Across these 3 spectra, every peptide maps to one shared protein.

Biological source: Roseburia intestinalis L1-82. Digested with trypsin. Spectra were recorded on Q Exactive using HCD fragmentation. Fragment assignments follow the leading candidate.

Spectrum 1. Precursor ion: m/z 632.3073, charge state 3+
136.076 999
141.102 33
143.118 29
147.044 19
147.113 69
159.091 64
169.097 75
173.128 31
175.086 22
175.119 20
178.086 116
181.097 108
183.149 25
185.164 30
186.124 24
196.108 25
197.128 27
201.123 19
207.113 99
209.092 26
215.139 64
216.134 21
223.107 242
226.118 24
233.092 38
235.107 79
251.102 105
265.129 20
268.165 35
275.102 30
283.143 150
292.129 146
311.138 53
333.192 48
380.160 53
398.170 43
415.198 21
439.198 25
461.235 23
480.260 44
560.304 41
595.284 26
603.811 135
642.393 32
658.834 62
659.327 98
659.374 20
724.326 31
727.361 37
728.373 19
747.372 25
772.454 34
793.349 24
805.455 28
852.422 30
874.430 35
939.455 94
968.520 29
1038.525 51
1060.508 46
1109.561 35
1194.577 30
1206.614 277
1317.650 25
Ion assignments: 136.08 = Y immonium; 141.10 = PA-CO internal; 147.11 = y1; 159.09 = W immonium; 169.10 = PA internal; 207.11 = SF-CO internal; 216.13 = SK internal; 223.11 = a2; 226.12 = QP internal; 233.09 = b2-H2O; 235.11 = SF internal; 251.10 = b2; 268.17 = PAV internal; 283.14 = FY-CO internal; 292.13 = YQ internal; 311.14 = FY internal; 333.19 = y2; 380.16 = b3-H2O; 398.17 = b3; 439.20 = FYQ internal; 480.26 = y3; 595.28 = y4; 603.81 = y10²⁺; 658.83 = y11-H2O²⁺; 659.33 = y11-NH3²⁺; 724.33 = y5; 852.42 = y6; 939.46 = y7; 1038.53 = y8; 1109.56 = y9; 1206.61 = y10; 1317.65 = y11-NH3
Proposed sequence: YSFYQPAVSKEDFWK
Match probability: 99%
Could also be: none found

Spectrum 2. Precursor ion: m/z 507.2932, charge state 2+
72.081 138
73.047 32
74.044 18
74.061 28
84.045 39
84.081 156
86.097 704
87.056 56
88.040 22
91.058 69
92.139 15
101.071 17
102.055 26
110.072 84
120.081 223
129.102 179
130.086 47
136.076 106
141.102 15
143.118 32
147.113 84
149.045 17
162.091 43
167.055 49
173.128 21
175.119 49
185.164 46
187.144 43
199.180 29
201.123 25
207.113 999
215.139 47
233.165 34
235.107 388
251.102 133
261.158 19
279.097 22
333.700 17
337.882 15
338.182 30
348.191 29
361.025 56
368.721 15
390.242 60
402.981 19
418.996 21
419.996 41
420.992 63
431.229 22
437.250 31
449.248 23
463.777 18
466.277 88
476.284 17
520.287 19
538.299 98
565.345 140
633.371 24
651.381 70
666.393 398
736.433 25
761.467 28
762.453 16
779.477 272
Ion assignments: 72.08 = V immonium; 74.06 = T immonium; 84.08 = K-NH3 immonium; 86.10 = L/I immonium; 120.08 = F immonium; 129.10 = y1-H2O; 130.09 = y1-NH3; 136.08 = Y immonium; 147.11 = y1; 173.13 = TV-CO internal; 187.14 = LT-CO internal; 201.12 = TV internal; 207.11 = a2; 215.14 = LT internal; 233.17 = FL-CO internal; 235.11 = b2; 261.16 = FL internal; 333.70 = y5²⁺; 348.19 = b3; 390.24 = y6²⁺; 431.23 = b4-H2O; 463.78 = y7²⁺; 466.28 = y3; 520.29 = TVYR internal; 565.35 = y4; 666.39 = y5; 761.47 = y6-H2O; 762.45 = y6-NH3; 779.48 = y6
Proposed sequence: SFLTVYRK
Match probability: 99%
Could also be: none found

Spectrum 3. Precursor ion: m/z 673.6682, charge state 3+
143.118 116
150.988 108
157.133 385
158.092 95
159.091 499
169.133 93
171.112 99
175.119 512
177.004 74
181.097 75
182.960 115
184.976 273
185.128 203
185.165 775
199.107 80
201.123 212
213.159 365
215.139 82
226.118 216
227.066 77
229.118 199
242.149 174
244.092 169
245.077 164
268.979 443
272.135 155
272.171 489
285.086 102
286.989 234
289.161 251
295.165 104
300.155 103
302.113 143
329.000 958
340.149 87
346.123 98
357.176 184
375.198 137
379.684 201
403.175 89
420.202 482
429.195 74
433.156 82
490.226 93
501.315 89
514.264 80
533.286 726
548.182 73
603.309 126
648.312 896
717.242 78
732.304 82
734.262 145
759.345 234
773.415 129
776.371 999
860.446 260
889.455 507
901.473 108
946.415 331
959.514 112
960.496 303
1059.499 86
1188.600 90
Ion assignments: 157.13 = LA-CO internal; 158.09 = y1-NH3; 159.09 = W immonium; 175.12 = y1; 185.13 = LA internal; 185.17 = a2; 201.12 = DL-CO internal; 213.16 = b2; 227.07 = ED-H2O internal; 229.12 = DL internal; 242.15 = LQ internal; 244.09 = QD internal; 245.08 = ED internal; 272.14 = y2-NH3; 289.16 = y2; 300.16 = DLA internal; 302.11 = WD internal; 346.12 = TED internal; 357.18 = LQD internal; 379.68 = y6-H2O²⁺; 403.18 = y3-NH3; 420.20 = y3; 429.20 = EDLA internal; 433.16 = DSTE internal; 514.26 = b4; 533.29 = y4; 648.31 = y5; 759.35 = y6-NH3; 776.37 = y6; 889.46 = y7; 946.42 = b8; 960.50 = y8; 1059.50 = b9; 1188.60 = y10
Proposed sequence: VIWDSTEDLALQDIMNR
Match probability: 99%
Could also be: none found

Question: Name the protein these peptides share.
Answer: Penicillinase repressor (blaI, C7G783).

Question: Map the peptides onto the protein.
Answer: VIWDSTEDLALQDIMNR (16-32), SFLTVYRK (57-64), YSFYQPAVSKEDFWK (67-81).

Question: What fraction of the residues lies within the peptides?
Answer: 40 of the 124 residues, or 32%.